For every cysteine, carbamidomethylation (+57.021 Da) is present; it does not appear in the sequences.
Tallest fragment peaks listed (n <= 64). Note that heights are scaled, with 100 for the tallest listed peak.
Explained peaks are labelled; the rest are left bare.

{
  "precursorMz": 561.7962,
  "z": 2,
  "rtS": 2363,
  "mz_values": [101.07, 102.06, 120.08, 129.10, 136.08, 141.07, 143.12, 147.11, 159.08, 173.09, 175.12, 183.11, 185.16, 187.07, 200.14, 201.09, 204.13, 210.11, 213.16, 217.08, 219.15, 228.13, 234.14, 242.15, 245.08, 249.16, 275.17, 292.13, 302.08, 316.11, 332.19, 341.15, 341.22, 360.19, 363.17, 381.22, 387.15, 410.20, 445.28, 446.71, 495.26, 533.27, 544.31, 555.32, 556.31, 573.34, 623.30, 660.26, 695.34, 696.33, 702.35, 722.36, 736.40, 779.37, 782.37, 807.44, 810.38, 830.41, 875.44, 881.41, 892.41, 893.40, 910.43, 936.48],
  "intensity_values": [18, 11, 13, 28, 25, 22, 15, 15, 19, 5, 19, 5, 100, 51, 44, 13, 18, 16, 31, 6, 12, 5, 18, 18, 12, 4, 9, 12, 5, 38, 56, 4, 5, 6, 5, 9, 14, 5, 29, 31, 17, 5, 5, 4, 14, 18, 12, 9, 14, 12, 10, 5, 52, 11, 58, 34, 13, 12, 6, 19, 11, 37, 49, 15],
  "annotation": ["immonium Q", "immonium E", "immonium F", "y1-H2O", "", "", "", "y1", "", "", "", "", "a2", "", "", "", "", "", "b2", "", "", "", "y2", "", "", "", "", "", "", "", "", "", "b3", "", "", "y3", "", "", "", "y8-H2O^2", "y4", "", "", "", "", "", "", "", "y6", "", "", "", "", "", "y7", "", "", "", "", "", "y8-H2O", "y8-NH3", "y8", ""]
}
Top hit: VIQSAENFSK, 0.90
Mods: none | Molecular formula: C49H79N13O17 | Calculated monoisotopic mass: 1121.5717 Da | Matched intensity: 38% | Bond coverage: 7 of 9 | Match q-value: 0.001 | Protein's organism: Liquorilactobacillus hordei | Observed mass: 1121.578 Da | Stretches of unproven order: V1-I2, A5-E6
Apparently also in the isolation window: GAIANYEAGTR (2+, m/z 561.78): 175.12 is y1, 242.15 is b3, 533.27 is y5, 696.33 is y6, 810.38 is y7, 881.41 is y8

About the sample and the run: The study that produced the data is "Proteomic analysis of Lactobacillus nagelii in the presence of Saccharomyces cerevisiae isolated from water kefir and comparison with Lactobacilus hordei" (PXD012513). The sample: organism: Liquorilactobacillus hordei; strain: TMW 1.1822; material: whole culture cells; treatment: none (single culture); time: 10 hour; medium: water kefir medium. The proteins had been digested by trypsin. Data were collected with HCD fragmentation on Q Exactive HF.